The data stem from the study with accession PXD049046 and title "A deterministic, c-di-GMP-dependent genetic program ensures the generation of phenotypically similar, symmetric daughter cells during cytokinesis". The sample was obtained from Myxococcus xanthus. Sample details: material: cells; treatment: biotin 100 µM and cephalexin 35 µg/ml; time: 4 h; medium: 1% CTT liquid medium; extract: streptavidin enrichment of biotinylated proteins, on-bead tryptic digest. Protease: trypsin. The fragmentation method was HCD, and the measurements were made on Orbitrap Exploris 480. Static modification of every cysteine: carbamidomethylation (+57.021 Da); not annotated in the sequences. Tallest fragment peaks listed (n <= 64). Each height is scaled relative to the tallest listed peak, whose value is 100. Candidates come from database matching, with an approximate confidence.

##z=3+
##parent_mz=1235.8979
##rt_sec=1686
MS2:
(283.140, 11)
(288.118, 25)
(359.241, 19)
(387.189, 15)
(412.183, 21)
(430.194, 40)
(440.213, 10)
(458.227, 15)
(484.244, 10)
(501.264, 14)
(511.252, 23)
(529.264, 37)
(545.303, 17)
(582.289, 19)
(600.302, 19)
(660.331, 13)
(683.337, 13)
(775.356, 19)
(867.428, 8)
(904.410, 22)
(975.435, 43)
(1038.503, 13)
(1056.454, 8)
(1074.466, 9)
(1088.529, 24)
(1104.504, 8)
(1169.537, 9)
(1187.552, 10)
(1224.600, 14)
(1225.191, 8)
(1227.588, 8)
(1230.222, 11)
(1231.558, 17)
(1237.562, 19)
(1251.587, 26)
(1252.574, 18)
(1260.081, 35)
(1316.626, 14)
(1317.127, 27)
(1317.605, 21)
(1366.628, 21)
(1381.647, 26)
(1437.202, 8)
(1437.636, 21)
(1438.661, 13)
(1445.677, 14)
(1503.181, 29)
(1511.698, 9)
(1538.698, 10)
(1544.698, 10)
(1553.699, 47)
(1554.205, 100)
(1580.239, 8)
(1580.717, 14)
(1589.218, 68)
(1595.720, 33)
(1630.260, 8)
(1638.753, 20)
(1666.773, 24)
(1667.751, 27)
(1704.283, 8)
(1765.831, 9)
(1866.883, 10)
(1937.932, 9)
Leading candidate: AATGEVATDEELGGAQMHATVAGTADYLAEDDADAIR
How sure: almost certain, 99%
Next best: n/a
PTMs: none
Formula: C153H241N43O62S
Error: -0.8 ppm
Bond coverage: 24 of 36
Measured neutral mass: 3704.672 Da
Residues the ladder does not order: A1-E5, G14-H18, A33-D34, A35-R37
Peak identities: 283.14 -> b4-H2O, 288.12 -> int. TGE, 359.24 -> y3, 387.19 -> int. TGEV, 412.18 -> b5-H2O, 430.19 -> b5, 511.25 -> b6-H2O, 529.26 -> b6, 545.30 -> y5, 582.29 -> b7-H2O, 600.30 -> b7, 660.33 -> y6, 683.34 -> b8-H2O, 775.36 -> y7, 904.41 -> y8, 975.44 -> y9, 1056.45 -> b11-H2O, 1074.47 -> b11, 1088.53 -> y10, 1169.54 -> b12-H2O, 1187.55 -> b12, 1230.22 -> p-NH3³⁺, 1231.56 -> y24²⁺, 1251.59 -> y11, 1260.08 -> y25²⁺, 1316.63 -> y26²⁺, 1317.13 -> y26²⁺ M+1, 1366.63 -> y12, 1437.64 -> y13, 1445.68 -> y28²⁺, 1503.18 -> y29²⁺, 1538.70 -> y14, 1544.70 -> y30-H2O²⁺, 1553.70 -> y30²⁺, 1554.21 -> y30²⁺ M+1, 1580.24 -> y31-H2O²⁺, 1580.72 -> y31-NH3²⁺, 1589.22 -> y31²⁺, 1595.72 -> y15, 1630.26 -> y32-NH3²⁺, 1638.75 -> y32²⁺, 1666.77 -> y16, 1765.83 -> y17, 1866.88 -> y18, 1937.93 -> y19